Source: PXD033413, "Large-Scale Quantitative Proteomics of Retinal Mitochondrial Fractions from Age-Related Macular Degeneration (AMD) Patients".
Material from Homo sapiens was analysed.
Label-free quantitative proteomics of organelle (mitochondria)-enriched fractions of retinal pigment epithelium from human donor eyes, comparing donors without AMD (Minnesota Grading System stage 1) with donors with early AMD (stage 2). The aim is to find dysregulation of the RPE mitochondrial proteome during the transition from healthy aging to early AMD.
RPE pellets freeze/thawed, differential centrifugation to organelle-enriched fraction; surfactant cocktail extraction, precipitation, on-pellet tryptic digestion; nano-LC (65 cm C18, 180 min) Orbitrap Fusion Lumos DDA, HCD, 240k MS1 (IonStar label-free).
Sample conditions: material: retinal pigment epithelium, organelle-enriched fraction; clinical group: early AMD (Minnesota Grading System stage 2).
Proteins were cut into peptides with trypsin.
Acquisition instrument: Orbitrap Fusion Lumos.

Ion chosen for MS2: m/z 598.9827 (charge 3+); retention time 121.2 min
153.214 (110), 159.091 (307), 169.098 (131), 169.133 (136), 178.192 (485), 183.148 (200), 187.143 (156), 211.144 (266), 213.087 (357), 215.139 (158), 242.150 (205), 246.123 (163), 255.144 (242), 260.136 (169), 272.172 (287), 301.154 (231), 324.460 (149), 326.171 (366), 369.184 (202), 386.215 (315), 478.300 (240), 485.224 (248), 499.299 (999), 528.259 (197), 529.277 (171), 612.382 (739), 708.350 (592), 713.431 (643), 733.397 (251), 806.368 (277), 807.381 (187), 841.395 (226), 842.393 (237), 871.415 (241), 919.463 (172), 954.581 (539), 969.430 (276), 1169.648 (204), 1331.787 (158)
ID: YPDIHDLDLTLLNPR
Conf.: near certain
Competing matches: nothing close
Modifications: none
Monoisotopic mass: 1793.9312 Da
Precursor error: -2.7 ppm
Backbone bonds with an ion: 7 of 14
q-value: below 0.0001
Protein: H(+)/Cl(-) exchange transporter 6 (CLCN6, P51797)
Residues: 784-798
Protein's organism: Homo sapiens
Residues whose order the peaks leave open: Y1-H5, D6-D8, P14-R15
What each peak is:
mz,ion
272.17,y2
386.22,y3
499.30,y4
612.38,y5
713.43,y6
1169.65,y10
969.43,b8
485.22,b8++
255.14,y2-NH3
369.18,y3-NH3
326.17,PDI internal